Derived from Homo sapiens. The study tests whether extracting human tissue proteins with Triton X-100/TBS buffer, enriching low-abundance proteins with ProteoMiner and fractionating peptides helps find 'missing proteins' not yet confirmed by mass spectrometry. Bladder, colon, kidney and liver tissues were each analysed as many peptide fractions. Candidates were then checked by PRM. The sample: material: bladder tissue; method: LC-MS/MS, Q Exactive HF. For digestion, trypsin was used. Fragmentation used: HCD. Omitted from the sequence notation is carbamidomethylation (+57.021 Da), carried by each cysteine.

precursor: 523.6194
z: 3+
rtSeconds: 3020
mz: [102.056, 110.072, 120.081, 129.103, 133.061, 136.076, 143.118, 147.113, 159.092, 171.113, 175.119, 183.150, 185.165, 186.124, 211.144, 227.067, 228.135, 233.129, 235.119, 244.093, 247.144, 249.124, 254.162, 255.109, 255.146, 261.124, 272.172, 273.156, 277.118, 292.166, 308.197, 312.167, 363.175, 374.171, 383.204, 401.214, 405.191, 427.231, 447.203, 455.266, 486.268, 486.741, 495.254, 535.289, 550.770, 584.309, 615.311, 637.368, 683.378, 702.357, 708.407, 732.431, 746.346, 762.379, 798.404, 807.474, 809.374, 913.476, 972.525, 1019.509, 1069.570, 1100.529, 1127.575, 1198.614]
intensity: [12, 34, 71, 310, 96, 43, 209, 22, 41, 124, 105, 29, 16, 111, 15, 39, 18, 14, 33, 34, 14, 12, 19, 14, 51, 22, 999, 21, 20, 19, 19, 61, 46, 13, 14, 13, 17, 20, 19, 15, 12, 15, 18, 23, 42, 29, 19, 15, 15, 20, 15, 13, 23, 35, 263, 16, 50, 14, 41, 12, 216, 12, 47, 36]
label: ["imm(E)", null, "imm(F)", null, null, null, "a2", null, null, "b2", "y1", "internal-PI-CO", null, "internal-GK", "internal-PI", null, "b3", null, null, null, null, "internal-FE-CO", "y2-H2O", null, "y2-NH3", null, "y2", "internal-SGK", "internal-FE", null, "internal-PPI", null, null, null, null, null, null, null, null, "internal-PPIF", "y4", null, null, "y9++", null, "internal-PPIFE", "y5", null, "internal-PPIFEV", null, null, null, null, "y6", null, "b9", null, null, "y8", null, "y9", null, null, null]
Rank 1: VAGSGKPPIFEVDPR (confident)
Modified residues: none | Protein's organism: Homo sapiens | Residues the ladder does not order: V1-A2, S4-K6, P8-I9, V12-D13